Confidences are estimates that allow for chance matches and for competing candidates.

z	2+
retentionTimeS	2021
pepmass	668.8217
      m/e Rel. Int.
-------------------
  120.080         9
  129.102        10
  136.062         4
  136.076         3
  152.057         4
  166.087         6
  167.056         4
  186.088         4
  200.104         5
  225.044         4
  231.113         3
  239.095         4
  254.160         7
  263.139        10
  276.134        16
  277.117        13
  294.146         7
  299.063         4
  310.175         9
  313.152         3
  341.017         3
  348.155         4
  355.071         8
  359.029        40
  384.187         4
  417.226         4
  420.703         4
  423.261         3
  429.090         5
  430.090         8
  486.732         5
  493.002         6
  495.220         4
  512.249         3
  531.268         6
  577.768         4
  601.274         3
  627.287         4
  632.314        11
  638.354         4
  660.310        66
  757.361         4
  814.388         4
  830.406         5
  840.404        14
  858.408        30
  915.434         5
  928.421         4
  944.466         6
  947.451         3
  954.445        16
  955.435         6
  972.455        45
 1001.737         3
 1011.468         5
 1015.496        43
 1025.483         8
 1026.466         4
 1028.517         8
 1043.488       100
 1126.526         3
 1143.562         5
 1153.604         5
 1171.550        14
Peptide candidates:
1) RPYNEPTNAQF, 0.99
Modified residues: none; Chemical formula: C59H85N17O19; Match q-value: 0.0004; Taxon: Homo sapiens; Observed mass: 1335.629 Da; Order not fixed by the main ion series: R1-P2
Assigned peaks: [(120.08, "imm(F)"), (136.08, "imm(Y)"), (166.09, "y1"), (186.09, "internal NA"), (200.10, "internal AQ"), (254.16, "b2"), (276.13, "y2-H2O"), (277.12, "y2-NH3"), (294.15, "y2"), (313.15, "internal PTN"), (348.16, "y3-NH3"), (384.19, "internal PTNA"), (417.23, "b3"), (420.70, "b7-H2O++"), (486.73, "b8++"), (512.25, "internal PTNAQ"), (531.27, "b4"), (577.77, "b10-NH3++"), (632.31, "a5"), (660.31, "b5"), (757.36, "b6"), (840.40, "b7-H2O"), (858.41, "b7"), (944.47, "a8"), (954.45, "b8-H2O"), (955.44, "b8-NH3"), (972.46, "b8"), (1015.50, "a9"), (1025.48, "b9-H2O"), (1026.47, "b9-NH3"), (1043.49, "b9"), (1143.56, "a10"), (1171.55, "b10")]

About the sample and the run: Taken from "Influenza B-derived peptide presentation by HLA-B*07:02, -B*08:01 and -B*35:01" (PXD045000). The sample under study is from Homo sapiens. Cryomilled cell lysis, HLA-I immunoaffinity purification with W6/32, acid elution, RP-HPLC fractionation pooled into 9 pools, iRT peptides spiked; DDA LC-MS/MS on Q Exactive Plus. Sample conditions: strain: C1R.B*35:01; material: B-lymphoblastoid cells; genotype: transfected with HLA-B*35:01; treatment: uninfected; extract: HLA class I peptides immunopurified with W6/32 antibody; fraction: pool 2. There was no protease digestion in this experiment.